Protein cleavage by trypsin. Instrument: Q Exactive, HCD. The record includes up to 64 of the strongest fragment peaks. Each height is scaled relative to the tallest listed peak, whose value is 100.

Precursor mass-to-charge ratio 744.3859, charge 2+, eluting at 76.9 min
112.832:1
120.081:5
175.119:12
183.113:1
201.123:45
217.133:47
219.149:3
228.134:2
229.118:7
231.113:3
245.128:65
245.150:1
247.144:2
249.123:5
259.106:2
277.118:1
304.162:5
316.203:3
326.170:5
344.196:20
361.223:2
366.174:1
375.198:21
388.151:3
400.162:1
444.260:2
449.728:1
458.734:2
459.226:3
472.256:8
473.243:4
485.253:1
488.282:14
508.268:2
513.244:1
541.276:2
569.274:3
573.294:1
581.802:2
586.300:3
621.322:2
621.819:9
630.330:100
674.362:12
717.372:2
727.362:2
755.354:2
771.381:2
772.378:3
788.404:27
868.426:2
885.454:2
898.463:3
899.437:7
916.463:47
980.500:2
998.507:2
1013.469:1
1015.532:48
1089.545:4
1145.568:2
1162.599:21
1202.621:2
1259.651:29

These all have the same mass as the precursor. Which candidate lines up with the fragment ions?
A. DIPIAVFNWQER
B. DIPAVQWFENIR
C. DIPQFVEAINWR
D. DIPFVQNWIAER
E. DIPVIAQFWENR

Result: D, DIPFVQNWIAER. Tally of matched b and y ions: 8 for A, 7 for B, 8 for C, 17 for D and 7 for E.

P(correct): 99%
Peak labels:
| m/z | ion |
|---|---|
| 120.081 | immonium F |
| 175.119 | y1+ |
| 201.123 | a2+ |
| 217.133 | int(PF-CO) |
| 219.149 | int(FV-CO) |
| 228.134 | int(VQ) |
| 229.118 | b2+ |
| 245.128 | int(PF) |
| 247.144 | int(FV) |
| 304.162 | y2+ |
| 326.170 | b3+ |
| 344.196 | int(PFV) |
| 375.198 | y3+ |
| 449.728 | y7-H2O++ |
| 458.734 | y7++ |
| 472.256 | int(PFVQ) |
| 473.243 | b4+ |
| 485.253 | int(NWIA) |
| 488.282 | y4+ |
| 508.268 | y8++ |
| 573.294 | y9-NH3++ |
| 581.802 | y9++ |
| 586.300 | int(PFVQN) |
| 621.322 | y10-H2O++ |
| 621.819 | y10-NH3++ |
| 630.330 | y10++ |
| 674.362 | y5+ |
| 771.381 | y6-NH3+ |
| 772.378 | int(PFVQNW) |
| 788.404 | y6+ |
| 899.437 | y7-NH3+ |
| 916.463 | y7+ |
| 998.507 | y8-NH3+ |
| 1015.532 | y8+ |
| 1145.568 | y9-NH3+ |
| 1162.599 | y9+ |
| 1259.651 | y10+ |